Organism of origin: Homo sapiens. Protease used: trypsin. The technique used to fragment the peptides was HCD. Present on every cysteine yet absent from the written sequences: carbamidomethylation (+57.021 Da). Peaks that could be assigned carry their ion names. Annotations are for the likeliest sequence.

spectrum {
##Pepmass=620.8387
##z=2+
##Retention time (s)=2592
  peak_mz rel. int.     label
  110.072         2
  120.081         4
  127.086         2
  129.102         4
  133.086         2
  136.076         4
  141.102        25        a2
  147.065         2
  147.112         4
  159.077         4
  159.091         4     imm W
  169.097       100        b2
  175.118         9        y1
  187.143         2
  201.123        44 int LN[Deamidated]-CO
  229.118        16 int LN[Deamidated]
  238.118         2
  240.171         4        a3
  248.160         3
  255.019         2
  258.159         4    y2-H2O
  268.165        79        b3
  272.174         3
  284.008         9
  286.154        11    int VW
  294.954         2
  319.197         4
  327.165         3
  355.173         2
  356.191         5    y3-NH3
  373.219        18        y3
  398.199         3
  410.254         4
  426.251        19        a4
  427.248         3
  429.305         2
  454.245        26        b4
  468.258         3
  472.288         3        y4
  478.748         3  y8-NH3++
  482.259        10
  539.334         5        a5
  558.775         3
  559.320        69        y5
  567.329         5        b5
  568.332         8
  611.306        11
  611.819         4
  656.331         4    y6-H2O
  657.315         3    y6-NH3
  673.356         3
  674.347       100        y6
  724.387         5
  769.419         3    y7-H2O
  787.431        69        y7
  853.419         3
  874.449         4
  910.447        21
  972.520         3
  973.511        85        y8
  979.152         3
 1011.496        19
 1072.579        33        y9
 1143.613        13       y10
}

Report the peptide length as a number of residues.
A total of 11 residues.

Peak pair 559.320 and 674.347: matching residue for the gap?
Taking the difference yields 115.027, in agreement with asparagine (N) with deamidation, residue mass 115.027.

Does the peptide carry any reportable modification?
Yes, specifically deamidation on N6.

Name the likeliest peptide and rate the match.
{"PAVWLN[Deamidated]SVPTR": "99%"}

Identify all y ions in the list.
y1, y3, y4, y5, y6, y7, y8, y9 and y10.

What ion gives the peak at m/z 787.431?
At m/z 787.431 the ion is y7, which denotes the last 7 residues (LNSVPTR), charge 1+.